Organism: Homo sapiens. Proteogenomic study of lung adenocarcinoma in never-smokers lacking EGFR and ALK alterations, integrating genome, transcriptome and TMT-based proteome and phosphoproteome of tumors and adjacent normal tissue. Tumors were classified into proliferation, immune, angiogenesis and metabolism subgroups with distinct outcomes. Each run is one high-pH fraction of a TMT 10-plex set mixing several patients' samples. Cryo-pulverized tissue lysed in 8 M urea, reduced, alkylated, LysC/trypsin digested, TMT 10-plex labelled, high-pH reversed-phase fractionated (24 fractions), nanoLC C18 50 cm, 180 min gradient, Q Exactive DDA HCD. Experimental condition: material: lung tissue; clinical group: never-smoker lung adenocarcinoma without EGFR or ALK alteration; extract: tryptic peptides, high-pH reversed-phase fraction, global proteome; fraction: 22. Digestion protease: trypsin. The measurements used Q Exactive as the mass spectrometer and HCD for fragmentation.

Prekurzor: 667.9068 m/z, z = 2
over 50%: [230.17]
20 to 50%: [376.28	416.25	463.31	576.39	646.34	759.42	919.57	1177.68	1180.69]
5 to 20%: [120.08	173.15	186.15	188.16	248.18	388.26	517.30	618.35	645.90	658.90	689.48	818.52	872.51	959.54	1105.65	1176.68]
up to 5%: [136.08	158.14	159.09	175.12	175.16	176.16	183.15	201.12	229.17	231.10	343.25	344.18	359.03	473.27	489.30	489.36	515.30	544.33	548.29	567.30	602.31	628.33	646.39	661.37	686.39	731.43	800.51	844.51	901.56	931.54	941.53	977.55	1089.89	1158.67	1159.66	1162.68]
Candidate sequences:
1) (tmt)-WTELLSK(tmt) 99%
Monoisotopic mass: 1333.8011 Da
Error: -1.6 ppm
Bond coverage: 6 of 6
Protein's organism: Homo sapiens
Observed mass: 1333.799 Da
Fragment assignments: 159.09 [W immonium] | 201.12 [int LS] | 230.17 [whole tag] | 231.10 [int TE] | 344.18 [int TEL] | 376.28 [y(1)] | 388.26 [a(1)] | 416.25 [b(1)] | 463.31 [y(2)] | 489.30 [a(2)] | 517.30 [b(2)] | 576.39 [y(3)] | 618.35 [a(3)] | 628.33 [b(3)-H2O] | 646.34 [b(3)] | 658.90 [precursor-H2O²⁺] | 689.48 [y(4)] | 731.43 [a(4)] | 759.42 [b(4)] | 800.51 [y(5)-H2O] | 818.52 [y(5)] | 844.51 [a(5)] | 872.51 [b(5)] | 901.56 [y(6)-H2O] | 919.57 [y(6)] | 931.54 [a(6)] | 941.53 [b(6)-H2O] | 959.54 [b(6)]